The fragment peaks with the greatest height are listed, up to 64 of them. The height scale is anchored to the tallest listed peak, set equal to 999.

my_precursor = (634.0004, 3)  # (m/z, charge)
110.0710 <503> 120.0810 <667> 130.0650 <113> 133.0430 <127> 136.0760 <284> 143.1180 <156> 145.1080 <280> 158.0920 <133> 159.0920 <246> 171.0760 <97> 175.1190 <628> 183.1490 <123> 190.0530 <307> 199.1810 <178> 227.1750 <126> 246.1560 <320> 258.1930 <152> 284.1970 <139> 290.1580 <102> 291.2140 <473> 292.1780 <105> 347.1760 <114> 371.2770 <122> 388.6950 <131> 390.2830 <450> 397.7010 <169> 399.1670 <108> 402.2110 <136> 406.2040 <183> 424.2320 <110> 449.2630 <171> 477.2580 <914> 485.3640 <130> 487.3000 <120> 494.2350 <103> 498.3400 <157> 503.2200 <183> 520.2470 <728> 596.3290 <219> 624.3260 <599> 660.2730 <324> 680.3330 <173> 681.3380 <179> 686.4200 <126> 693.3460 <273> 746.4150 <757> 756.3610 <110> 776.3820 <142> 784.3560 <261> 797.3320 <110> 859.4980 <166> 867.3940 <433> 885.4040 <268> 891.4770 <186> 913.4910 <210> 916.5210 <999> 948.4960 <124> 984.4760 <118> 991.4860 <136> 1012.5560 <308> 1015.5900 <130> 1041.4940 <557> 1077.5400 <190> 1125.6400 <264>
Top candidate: (+144.10)-FGQFC(+57.02)TVGILINSGSR (confidence 99%)
Theoretical neutral mass: 1898.9795 Da
Precursor mass error: -0.0 ppm
Explained intensity: 55%
Cleavages seen: 11 of 15
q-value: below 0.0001
Source protein: Mitochondrial-processing peptidase subunit alpha (Pmpca, Q9DC61)
Position in protein: 83-98
Organism: Mus musculus
Labelled peaks:
120.0810 imm(F)
133.0430 imm(C(cam))
145.1080 whole tag
158.0920 y1-NH3
175.1190 y1
199.1810 int IL-CO
227.1750 int IL
284.1970 int GIL
292.1780 b1
406.2040 y4
449.2630 a3
477.2580 b3
503.2200 y5-NH3
520.2470 y5
596.3290 a4
624.3260 b4
746.4150 y7
756.3610 a5
784.3560 b5
859.4980 y8
867.3940 b6-H2O
885.4040 b6
916.5210 y9
984.4760 b7
1015.5900 y10
1041.4940 b8

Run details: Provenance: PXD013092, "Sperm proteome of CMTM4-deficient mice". The sample analysed here came from Mus musculus. Sample details: material: sperm; itraq mix: Cmtm4 knockout and wild type. Protease used: trypsin. The mass spectrometer used for acquisition was Q Exactive.